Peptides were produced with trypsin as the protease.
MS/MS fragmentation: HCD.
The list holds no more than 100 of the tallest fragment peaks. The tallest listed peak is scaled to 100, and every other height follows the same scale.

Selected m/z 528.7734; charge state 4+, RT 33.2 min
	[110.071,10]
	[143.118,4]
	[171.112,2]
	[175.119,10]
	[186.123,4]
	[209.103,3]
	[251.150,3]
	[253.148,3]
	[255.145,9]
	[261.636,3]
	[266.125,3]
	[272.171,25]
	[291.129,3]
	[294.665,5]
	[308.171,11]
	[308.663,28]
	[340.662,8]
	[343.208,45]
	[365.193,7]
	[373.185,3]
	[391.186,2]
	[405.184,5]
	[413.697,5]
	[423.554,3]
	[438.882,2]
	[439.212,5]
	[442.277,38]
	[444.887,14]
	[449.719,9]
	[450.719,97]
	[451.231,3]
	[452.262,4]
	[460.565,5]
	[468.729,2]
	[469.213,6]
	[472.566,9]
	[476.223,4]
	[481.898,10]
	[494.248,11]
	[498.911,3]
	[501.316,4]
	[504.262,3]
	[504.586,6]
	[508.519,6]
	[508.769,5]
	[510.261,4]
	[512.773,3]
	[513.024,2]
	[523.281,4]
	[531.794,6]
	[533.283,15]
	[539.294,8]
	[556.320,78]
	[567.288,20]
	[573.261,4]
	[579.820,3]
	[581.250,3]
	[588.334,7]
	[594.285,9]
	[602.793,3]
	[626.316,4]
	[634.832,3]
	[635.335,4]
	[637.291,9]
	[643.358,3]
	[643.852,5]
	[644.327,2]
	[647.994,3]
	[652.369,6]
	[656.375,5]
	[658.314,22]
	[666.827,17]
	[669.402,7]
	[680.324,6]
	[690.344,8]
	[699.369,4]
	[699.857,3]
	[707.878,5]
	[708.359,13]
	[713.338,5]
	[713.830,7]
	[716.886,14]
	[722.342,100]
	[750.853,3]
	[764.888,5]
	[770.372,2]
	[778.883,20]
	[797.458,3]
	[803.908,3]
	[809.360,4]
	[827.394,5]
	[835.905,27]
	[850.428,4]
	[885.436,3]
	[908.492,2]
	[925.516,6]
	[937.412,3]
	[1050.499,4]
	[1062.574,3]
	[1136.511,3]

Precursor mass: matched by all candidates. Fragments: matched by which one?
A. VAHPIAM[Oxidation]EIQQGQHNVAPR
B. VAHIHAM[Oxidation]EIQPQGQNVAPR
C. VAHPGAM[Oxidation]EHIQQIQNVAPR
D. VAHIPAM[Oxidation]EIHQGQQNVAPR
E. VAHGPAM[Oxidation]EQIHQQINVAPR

Answer: E
b and y ions that find a matching peak: 11 for A, 11 for B, 23 for C, 11 for D and 33 for E.

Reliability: 99%
Annotated peaks: 110.071 [Imm-H]; 143.118 [a2]; 171.112 [b2]; 175.119 [y1]; 209.103 [internal AH]; 251.150 [internal IH]; 255.145 [y2-NH3]; 266.125 [internal HQ]; 272.171 [y2]; 308.171 [b3]; 340.662 [b7²⁺]; 343.208 [y3]; 365.193 [b4]; 405.184 [b8²⁺]; 439.212 [b12³⁺]; 442.277 [y4]; 469.213 [b9²⁺]; 481.898 [b13³⁺]; 512.773 [precursor-CH4SO⁴⁺]; 513.024 [precursor-CH4SO⁴⁺+i]; 523.281 [y9-NH3²⁺]; 531.794 [y9²⁺]; 533.283 [b6]; 539.294 [y5-NH3]; 556.320 [y5]; 579.820 [y10-NH3²⁺]; 588.334 [y10²⁺]; 594.285 [b11²⁺]; 643.852 [y11-NH3²⁺]; 647.994 [y17³⁺]; 652.369 [y11²⁺]; 658.314 [b12²⁺]; 669.402 [y6]; 680.324 [b7]; 707.878 [y12-H2O²⁺]; 713.338 [b13-H2O²⁺]; 713.830 [b13-NH3²⁺]; 716.886 [y12²⁺]; 722.342 [b13²⁺]; 770.372 [b14-NH3²⁺]; 778.883 [b14²⁺]; 797.458 [y7]; 809.360 [b8]; 827.394 [b15-NH3²⁺]; 835.905 [b15²⁺]; 885.436 [b16²⁺]; 908.492 [y8-NH3]; 925.516 [y8]; 937.412 [b9]; 1050.499 [b10]; 1062.574 [y9]